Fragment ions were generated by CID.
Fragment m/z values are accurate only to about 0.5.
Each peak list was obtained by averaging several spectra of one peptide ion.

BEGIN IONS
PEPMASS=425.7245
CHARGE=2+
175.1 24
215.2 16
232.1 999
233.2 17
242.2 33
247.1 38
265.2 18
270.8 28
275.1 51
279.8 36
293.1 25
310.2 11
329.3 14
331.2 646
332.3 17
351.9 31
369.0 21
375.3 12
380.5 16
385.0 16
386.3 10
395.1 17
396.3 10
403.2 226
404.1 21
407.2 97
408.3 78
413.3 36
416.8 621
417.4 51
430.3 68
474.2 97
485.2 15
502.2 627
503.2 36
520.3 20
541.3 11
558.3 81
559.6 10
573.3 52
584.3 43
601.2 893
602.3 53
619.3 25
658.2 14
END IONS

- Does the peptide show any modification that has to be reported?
  The answer is no.

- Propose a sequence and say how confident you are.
  EYQVVGR
Confidence in the match: 0.99

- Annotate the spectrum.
  175.1 -> y1, 232.1 -> y2, 275.1 -> b2-H2O, 279.8 -> y5++, 293.1 -> b2, 331.2 -> y3, 403.2 -> b3-H2O, 413.3 -> y4-NH3, 416.8 -> precursor-H2O++, 430.3 -> y4, 502.2 -> b4-H2O, 520.3 -> b4, 558.3 -> y5, 601.2 -> b5-H2O, 619.3 -> b5

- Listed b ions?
  b2, b4 and b5.

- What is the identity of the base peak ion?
  m/z: 232.1 | Ion: y2 | Description: the last 2 residues (GR), charge 1+

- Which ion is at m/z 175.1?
  The peak at m/z 175.1 comes from y1, that is, the last residue (R), charge 1+.

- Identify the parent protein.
  Large ribosomal subunit protein eL20A (rpl2001, P0CT68), residues 5 to 11 (other genes whose proteins hold it: 1).